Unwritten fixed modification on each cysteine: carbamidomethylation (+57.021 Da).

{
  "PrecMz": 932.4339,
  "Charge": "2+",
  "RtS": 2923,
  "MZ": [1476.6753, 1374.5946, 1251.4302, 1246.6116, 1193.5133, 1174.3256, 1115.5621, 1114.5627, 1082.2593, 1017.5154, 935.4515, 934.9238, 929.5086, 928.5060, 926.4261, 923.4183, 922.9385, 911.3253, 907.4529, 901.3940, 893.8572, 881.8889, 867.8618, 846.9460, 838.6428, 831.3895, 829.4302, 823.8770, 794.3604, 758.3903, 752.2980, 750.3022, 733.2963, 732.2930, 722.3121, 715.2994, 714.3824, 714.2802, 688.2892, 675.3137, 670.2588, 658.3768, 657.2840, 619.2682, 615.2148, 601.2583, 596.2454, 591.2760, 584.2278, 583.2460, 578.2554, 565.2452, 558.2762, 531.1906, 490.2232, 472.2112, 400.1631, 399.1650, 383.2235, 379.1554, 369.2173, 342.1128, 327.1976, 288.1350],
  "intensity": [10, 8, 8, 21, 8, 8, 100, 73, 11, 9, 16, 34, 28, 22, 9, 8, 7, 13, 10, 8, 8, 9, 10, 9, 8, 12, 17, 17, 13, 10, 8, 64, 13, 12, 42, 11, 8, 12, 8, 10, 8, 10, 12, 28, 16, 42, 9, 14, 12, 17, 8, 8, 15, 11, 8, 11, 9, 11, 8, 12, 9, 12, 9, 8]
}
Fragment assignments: y7+ at 758.3903; y8+ at 829.4302; y10+ at 1017.5154; y11+ at 1114.5627; y15++ at 831.3895; b4+ at 490.2232; b5+ at 619.2682; b6+ at 750.3022; b11+ at 1193.5133; b4-H2O+ at 472.2112; b5-H2O+ at 601.2583; b6-H2O+ at 732.2930; b14-H2O+ at 1476.6753; a6+ at 722.3121; precursor-H2O++ at 923.4183; y11+ M+1 at 1115.5621
Sequence: TTWTEMPSTASTLSTIH
Confidence: firm
Modifications: none; Molecular formula: C80H126N20O29S; Theoretical neutral mass: 1862.8720 Da; Mass error: -10.1 ppm; Share of listed intensity explained: 44%; Bonds covered: 8 of 16; Precursor neutral mass: 1862.853 Da; Cleavage: one end was not made by the enzyme; Stretches of unproven order: W3-T4, S8-T9, T12-H17

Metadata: Experimental condition: organism: Macaca fascicularis; material: sperm. Digestion of the proteins employed trypsin. Mass spectrometer used: timsTOF Pro.